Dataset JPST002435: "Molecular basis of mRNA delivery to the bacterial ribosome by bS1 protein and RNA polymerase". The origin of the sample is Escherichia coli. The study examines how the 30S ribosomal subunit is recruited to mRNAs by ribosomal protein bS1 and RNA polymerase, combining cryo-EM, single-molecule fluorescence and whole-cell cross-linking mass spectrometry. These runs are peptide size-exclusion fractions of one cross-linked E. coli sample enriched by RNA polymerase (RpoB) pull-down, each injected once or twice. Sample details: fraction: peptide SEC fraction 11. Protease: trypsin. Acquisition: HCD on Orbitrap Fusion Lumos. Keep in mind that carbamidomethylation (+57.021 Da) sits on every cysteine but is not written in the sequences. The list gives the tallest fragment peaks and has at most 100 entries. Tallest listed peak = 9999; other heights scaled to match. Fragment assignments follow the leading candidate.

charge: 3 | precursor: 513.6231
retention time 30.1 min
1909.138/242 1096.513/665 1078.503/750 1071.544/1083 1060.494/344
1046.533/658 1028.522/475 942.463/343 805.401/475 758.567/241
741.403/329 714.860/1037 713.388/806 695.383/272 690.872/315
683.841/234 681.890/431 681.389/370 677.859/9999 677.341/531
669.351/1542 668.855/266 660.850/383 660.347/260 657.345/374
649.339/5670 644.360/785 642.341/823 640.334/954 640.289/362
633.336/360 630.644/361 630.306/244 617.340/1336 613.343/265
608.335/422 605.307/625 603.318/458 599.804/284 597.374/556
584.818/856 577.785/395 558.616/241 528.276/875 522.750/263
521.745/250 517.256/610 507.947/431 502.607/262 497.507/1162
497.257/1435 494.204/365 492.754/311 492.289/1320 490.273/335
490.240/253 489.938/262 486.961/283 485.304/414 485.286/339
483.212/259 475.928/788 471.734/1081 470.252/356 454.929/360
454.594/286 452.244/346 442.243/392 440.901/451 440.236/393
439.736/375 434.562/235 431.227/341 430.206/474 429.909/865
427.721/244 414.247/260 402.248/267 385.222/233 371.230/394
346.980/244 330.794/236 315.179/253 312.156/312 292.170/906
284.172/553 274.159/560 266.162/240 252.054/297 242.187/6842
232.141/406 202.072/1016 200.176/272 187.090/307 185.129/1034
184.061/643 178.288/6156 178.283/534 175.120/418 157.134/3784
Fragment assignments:
y1 +R	175.120
y4 +GGL	402.248
y6 +QM[Oxidation]	677.341
y7 +Q	805.401
y8 +H	942.463
y8^2+	471.734
y9^2+ +I	528.276
y10^2+ +I	584.818
y11^2+ +E	649.339
y12^2+ +K	713.388
y12^3+	475.928
b2 +LK	242.187
b3 +E	371.230
y4-NH3	385.222
y5-CH4SO	485.286
y6-CH4SO	613.343
y7-CH4SO	741.403
y8-CH4SO^2+	439.736
y11-CH4SO^2+	617.340
y11-H2O^2+	640.334
y12-CH4SO^2+	681.389
parent-CH4SO^3+	492.289
parent-NH3^3+	507.947
y8-CH4SO^2+ iso1	440.236
y12-CH4SO^2+ iso1	681.890
Peptide call: LKEIIHQQM[Oxidation]GGLR
Confidence: firm
Modifications: oxidation on M9
Elemental formula: C66H115N21O19S
Calculated monoisotopic mass: 1537.8399 Da
Explained intensity: 33%
Source protein: Inosine-5'-monophosphate dehydrogenase (guaB, P0ADG8)
Position in protein: 427-439
Protein's organism: Escherichia coli